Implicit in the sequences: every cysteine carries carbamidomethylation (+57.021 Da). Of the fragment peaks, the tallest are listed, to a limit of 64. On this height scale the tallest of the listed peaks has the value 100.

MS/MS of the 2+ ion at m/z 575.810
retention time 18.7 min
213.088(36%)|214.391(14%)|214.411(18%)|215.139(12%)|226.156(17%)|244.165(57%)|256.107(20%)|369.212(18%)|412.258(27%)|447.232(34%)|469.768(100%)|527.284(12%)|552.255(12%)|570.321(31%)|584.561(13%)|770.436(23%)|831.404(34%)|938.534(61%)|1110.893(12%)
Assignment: PDPAK(lac)SAPAPK, probability 90%
Modified residues: lactylation on K5; Monoisotopic mass: 1149.6030 Da; Explained intensity: 69%; Bond coverage: 6 of 10; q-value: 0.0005
Ion assignments:
469.768,y9^2
938.534,y9
244.165,y2
213.088,b2
570.321,y6
412.258,y4
770.436,y7
369.212,internal-PAK(lac)
226.156,y2-H2O
527.284,y10^2

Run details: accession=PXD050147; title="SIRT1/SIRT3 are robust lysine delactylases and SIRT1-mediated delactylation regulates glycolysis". Species sampled: Homo sapiens. Sample details: strain: HepG2; material: cells; health: hepatoblastoma; genotype: wild type; extract: lysine lactylation peptide enrichment (pan anti-Kla). Protein digestion was performed with trypsin. The spectra come from Q Exactive HF, and fragmentation was by HCD.